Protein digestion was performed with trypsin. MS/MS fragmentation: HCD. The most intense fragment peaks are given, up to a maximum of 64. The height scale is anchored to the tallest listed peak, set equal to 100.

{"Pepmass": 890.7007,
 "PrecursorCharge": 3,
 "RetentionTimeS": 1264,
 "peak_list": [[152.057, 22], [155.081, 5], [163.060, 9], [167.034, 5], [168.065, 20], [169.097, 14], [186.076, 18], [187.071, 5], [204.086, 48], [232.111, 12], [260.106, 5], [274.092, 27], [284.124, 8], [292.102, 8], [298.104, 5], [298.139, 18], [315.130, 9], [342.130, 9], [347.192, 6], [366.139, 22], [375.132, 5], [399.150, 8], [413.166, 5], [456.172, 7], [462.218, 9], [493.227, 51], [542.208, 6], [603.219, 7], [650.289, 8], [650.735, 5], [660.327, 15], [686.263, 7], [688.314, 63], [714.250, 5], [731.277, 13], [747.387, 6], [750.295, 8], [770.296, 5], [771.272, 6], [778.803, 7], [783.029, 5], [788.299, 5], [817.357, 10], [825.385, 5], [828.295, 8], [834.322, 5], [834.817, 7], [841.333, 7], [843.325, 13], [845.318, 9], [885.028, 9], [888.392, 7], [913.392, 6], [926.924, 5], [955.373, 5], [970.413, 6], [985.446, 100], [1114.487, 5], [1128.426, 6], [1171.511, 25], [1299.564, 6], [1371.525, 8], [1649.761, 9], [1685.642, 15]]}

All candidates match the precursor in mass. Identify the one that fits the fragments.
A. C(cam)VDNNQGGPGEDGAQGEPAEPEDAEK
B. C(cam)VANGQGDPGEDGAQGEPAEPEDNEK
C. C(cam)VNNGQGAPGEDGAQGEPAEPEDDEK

Candidate A: C(cam)VDNNQGGPGEDGAQGEPAEPEDAEK. b and y ions matched in the spectrum: 22 for A, 1 for B and 1 for C.

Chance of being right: 0.99
Labelled peaks: 155.081 is internal-GP, 169.097 is internal-PA, 187.071 is internal-GE, 232.111 is a2, 260.106 is b2, 284.124 is internal-PGE, 298.139 is internal-EPA, 315.130 is internal-QGE, 342.130 is internal-PED, 347.192 is y3, 375.132 is b3, 399.150 is internal-PGED, 413.166 is internal-PEDA, 456.172 is internal-PGEDG, 462.218 is y4, 493.227 is y9++, 542.208 is internal-PEDAE, 603.219 is b5, 650.289 is y12++, 688.314 is y6, 714.250 is b6-NH3, 731.277 is b6, 771.272 is b7-NH3, 788.299 is b7, 817.357 is y7, 828.295 is b8-NH3, 845.318 is b8, 885.028 is precursor-NH3+++, 888.392 is y8, 913.392 is y18++, 970.413 is y20++, 985.446 is y9, 1114.487 is y10, 1128.426 is b11, 1171.511 is y11, 1299.564 is y12, 1371.525 is b14, 1685.642 is b17